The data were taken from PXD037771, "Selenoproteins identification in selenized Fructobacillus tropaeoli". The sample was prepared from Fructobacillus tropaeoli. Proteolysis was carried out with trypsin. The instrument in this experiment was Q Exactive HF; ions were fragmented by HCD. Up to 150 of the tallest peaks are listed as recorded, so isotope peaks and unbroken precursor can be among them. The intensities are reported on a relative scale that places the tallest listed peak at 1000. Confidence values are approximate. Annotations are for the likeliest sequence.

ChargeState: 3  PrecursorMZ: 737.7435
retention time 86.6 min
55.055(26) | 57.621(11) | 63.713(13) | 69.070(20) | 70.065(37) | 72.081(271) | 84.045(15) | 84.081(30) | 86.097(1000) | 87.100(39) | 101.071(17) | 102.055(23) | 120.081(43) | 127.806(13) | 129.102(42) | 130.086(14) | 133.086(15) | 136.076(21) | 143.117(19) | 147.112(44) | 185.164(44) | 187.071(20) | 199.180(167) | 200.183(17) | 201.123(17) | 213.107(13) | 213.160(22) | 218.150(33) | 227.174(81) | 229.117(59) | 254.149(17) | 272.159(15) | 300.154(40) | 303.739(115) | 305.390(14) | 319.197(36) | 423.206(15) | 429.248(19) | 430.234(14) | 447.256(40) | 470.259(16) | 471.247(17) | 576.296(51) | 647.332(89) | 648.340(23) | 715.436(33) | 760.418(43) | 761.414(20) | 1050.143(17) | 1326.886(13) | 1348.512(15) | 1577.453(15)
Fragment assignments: 147.112 y1 +K, 218.150 y2 +A, 319.197 y3 +T, 447.256 y4 +Q, 576.296 y5 +E, 647.332 y6 +A, 760.418 y7 +L, 227.174 b2 +II, 470.259 b5 +AGD, 129.102 y1-18, 130.086 y1-17, 201.123 y2-17, 429.248 y4-18, 430.234 y4-17, 199.180 a2, 185.164 internal LV-28, 187.071 internal DA, 213.160 internal LV, 229.117 internal DL, 300.154 internal IDA, 471.247 internal LDEI, 72.081 immonium V, 84.045 immonium E-18, 84.081 immonium K-17, 86.097 immonium L/I, 101.071 immonium Q, 102.055 immonium E, 87.100 immonium L/I 13C, 200.183 a2 13C, 648.340 y6 13C
Top hit: IIAGDLDEIIDALVLAEQTAK
Match probability: 90%
Could also be: none
Calculated monoisotopic mass: 2210.2046 Da | Precursor mass error: +1.8 ppm | Bonds covered: 9 of 20 | Protein: Peptide chain release factor 1 (prfA, A0A3F3HEV7)